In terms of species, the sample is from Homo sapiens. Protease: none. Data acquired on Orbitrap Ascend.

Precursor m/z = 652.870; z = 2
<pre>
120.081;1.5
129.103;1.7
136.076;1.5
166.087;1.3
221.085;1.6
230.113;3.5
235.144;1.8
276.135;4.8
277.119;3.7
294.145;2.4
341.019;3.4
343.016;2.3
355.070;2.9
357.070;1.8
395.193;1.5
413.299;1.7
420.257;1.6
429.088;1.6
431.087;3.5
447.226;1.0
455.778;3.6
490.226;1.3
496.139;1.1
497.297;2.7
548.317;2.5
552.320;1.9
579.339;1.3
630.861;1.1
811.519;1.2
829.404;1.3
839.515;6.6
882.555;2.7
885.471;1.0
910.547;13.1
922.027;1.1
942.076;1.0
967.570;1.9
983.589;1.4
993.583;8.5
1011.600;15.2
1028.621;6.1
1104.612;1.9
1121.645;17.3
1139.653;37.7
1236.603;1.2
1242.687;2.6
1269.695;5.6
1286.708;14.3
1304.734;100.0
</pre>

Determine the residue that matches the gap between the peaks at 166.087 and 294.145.
Here the gap is 128.058, a match for glutamine (Q) with its residue mass of 128.059.

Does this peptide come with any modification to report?
Nope.

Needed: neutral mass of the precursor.
It comes to 1303.725 Da, via (m/z − 1.00728) × 2.

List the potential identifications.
{"KKRPETVATQF": 0.99}

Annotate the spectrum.
imm. F: 120.081
y1: 166.087
y2-H2O: 276.135
y2-NH3: 277.119
y2: 294.145
y3: 395.193
b3: 413.299
b7++: 420.257
b8++: 455.778
b9-H2O++: 497.297
a7: 811.519
b7: 839.515
a8: 882.555
b8: 910.547
b9-H2O: 993.583
b9: 1011.600
b10-H2O: 1121.645
b10: 1139.653
parent: 1304.734

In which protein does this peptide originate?
Unconventional myosin-Ic (MYO1C, O00159), residues 594 to 604.